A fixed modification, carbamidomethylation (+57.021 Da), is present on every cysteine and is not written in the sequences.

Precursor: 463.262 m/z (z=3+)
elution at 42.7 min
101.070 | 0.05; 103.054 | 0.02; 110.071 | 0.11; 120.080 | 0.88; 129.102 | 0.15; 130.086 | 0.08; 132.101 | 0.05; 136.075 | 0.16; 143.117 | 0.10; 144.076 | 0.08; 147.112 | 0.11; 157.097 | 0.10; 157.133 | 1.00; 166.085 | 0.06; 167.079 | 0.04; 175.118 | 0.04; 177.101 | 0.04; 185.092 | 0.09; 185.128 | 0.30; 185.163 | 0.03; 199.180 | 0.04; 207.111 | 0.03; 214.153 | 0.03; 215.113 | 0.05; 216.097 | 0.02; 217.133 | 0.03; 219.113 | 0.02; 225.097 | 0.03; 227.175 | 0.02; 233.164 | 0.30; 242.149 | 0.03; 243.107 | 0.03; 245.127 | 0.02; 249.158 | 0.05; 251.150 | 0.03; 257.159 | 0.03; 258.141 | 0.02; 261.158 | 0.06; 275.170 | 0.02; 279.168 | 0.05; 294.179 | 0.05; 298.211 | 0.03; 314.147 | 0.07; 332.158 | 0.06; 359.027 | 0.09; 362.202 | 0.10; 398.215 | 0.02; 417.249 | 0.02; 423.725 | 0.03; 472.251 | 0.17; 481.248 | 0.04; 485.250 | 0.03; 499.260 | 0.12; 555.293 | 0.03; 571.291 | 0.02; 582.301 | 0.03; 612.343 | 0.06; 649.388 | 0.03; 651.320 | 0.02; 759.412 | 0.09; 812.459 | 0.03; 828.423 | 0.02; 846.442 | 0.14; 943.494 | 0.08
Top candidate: AILFPSFIHSQK (50%) / ALLFPSFIHSQK (50%)
Observed mass: 1386.764 Da
Fragment annotation (top candidate):
157.133	a2
120.080	imm F
233.164	internal LF-CO
185.128	b2
472.251	y8^2
129.102	y1-H2O
846.442	y7
499.260	y4
147.112	y1
110.071	imm H
157.097	internal PS-CO
362.202	y3
185.092	internal PS
759.412	y6
130.086	y1-NH3
943.494	y8
314.147	internal FPS-H2O
261.158	internal LF
612.343	y5
332.158	internal FPS
101.070	imm Q
199.180	internal IL-CO
481.248	y4-H2O
167.079	internal PS-H2O
217.133	internal FP-CO
582.301	internal PSFIH
225.097	internal HS
251.150	internal IH
423.725	y7^2
298.211	b3
257.159	y2-H2O
485.250	internal SFIH
245.127	internal FP
216.097	internal SQ
227.175	internal IL
398.215	internal FIH
258.141	y2-NH3
275.170	y2

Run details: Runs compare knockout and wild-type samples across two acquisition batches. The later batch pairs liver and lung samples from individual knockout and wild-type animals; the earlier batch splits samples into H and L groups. The digestion used trypsin. Precursor fragmentation: HCD.